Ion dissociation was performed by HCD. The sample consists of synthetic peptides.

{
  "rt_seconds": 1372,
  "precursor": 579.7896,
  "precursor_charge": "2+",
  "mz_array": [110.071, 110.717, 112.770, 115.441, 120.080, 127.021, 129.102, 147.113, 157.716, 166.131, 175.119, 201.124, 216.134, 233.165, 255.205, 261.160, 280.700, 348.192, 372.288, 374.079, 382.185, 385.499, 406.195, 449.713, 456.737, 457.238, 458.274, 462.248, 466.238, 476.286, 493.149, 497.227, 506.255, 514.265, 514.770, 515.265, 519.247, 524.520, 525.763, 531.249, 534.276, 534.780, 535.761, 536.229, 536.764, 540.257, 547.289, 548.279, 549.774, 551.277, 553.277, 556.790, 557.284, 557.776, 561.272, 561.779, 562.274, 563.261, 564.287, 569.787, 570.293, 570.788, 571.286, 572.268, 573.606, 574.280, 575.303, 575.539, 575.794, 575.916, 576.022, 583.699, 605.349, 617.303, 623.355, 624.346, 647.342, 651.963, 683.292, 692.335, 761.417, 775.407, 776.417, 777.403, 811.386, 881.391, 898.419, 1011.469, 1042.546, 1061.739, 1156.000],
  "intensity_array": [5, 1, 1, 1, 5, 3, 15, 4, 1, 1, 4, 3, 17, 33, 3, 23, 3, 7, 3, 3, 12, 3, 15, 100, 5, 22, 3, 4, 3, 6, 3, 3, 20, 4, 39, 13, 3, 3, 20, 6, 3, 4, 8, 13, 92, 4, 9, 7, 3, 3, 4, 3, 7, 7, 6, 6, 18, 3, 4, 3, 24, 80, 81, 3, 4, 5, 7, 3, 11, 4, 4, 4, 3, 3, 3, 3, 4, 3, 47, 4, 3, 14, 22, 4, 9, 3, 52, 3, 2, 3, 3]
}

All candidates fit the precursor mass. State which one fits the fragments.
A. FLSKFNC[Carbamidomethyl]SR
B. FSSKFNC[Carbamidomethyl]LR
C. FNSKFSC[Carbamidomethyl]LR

A

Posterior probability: 0.99
Assigned peaks:
120.080: immonium F
175.119: y1+
201.124: internal-LS
216.134: internal-SK
233.165: a2+
261.160: b2+
348.192: b3+
406.195: y6++
449.713: y7++
458.274: b4-H2O+
476.286: b4+
506.255: y8++
536.229: y4+
570.788: precursor-H2O++
571.286: precursor-H2O++ iso1
605.349: b5-H2O+
623.355: b5+
683.292: y5+
811.386: y6+
881.391: y7-NH3+
898.419: y7+